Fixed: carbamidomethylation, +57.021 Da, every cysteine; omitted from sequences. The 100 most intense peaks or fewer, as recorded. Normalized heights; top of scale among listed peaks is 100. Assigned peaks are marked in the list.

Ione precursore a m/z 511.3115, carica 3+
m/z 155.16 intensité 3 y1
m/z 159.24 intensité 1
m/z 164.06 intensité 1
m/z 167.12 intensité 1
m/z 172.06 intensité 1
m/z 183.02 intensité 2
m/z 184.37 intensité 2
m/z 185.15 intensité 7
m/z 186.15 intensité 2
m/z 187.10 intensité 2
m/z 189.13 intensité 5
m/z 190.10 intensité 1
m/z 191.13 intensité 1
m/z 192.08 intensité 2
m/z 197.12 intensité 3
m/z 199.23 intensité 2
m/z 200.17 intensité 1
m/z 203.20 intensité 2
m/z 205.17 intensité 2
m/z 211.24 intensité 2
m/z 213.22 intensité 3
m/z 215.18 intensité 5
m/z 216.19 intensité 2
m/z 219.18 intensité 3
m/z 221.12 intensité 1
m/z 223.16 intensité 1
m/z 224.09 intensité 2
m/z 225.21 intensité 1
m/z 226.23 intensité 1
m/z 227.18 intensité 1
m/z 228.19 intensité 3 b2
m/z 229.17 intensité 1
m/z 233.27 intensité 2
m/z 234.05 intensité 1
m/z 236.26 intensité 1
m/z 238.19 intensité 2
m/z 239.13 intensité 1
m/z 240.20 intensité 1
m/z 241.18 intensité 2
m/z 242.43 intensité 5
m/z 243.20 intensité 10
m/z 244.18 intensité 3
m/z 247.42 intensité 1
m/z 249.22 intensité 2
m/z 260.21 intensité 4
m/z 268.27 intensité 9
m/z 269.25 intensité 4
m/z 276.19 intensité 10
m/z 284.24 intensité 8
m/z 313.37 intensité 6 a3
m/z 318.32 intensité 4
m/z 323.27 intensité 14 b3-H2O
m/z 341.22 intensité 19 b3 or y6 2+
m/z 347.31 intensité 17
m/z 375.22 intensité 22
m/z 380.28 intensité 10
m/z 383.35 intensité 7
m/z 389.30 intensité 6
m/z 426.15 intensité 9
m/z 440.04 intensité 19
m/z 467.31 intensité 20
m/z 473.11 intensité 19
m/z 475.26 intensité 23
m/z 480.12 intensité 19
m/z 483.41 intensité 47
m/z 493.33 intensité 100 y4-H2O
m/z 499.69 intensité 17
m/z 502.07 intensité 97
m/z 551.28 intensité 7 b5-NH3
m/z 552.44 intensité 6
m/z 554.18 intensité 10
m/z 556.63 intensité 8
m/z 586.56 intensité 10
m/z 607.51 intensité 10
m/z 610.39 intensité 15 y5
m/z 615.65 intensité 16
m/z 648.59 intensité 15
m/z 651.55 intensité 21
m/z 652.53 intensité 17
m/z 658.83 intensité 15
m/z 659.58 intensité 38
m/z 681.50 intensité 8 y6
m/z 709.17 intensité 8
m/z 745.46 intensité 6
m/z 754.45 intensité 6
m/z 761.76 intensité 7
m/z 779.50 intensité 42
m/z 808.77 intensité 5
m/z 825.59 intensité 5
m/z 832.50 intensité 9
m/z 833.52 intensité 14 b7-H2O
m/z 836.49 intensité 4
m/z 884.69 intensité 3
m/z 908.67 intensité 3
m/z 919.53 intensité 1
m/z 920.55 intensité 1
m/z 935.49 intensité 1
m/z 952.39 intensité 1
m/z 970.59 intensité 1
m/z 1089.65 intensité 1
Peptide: QVIINK[Label:13C(6)15N(2)]FAVELNK[Label:13C(6)15N(2)]
Conf.: uncertain, 50%

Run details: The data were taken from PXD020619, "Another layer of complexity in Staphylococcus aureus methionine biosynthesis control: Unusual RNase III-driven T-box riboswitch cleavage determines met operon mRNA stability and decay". Species of origin: Staphylococcus aureus subsp. aureus str. Newman. Recorded for this sample: strain: Newman; material: cells; medium: chemically defined medium without methionine; treatment: methionine addition after methionine deprivation; dose: 10 mM methionine. The digestion used trypsin. Low-resolution MS/MS; allow 0.5 m/z on fragment masses.